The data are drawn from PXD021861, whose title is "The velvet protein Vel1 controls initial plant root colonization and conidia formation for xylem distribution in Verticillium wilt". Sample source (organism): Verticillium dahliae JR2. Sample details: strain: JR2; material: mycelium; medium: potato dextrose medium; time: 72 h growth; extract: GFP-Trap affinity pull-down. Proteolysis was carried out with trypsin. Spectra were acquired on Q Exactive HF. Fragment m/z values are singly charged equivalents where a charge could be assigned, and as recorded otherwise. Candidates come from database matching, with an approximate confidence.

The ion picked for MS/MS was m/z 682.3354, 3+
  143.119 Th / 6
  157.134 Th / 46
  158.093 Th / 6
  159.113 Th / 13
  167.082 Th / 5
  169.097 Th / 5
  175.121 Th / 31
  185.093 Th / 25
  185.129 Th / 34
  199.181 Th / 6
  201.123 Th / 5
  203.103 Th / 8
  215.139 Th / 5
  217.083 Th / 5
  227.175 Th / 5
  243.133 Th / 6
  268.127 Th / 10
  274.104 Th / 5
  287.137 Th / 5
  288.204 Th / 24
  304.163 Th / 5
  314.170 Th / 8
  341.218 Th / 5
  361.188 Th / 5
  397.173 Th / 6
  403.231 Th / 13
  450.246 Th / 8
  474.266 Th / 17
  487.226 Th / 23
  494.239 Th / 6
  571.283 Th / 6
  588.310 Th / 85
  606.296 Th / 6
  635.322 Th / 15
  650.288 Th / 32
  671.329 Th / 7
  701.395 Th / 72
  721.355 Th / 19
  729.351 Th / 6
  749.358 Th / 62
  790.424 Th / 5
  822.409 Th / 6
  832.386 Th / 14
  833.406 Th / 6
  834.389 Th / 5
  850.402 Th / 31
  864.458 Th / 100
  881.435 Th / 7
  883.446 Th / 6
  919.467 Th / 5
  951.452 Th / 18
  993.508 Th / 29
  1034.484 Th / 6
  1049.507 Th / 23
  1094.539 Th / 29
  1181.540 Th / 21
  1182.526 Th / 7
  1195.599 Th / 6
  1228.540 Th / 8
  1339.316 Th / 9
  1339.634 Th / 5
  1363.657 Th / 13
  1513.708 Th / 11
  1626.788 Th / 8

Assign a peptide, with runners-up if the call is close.
- TGRGDYVTTTEYLNAVER (confidence 99%)

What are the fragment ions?
y1+ +R 175.121
y2+ +E 304.163
y3+ +V 403.231
y4+ +A 474.266
y5+ +N 588.310
y6+ +L 701.395
y7+ +Y 864.458
y8+ +E 993.508
y9+ +T 1094.539
y10+ +T 1195.599
b3++ +TGR 158.093
b5+ +GD 487.226
b6+ +Y 650.288
b7+ +V 749.358
b8+ +T 850.402
b9+ +T 951.452
b11+ +TE 1181.540
b13++ +YL 729.351
y2-NH3+ 287.137
y5-NH3+ 571.283
b8-H2O+ 832.386
b10-H2O+ 1034.484
a8+ 822.409
internal TT-H2O 185.093
internal VT 201.123
internal TT 203.103

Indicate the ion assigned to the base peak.
The ion y7+ gives the peak at m/z 864.458; it corresponds to the last 7 residues (YLNAVER), charge 1+.

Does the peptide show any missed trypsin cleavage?
1; cleavage was missed after R3.

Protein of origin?
Isocitrate dehydrogenase [NADP] (BJF96_g7104, A0A2J8E5U6), residues 441 to 458.

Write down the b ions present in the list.
b3, b5, b6, b7, b8, b9, b11 and b13.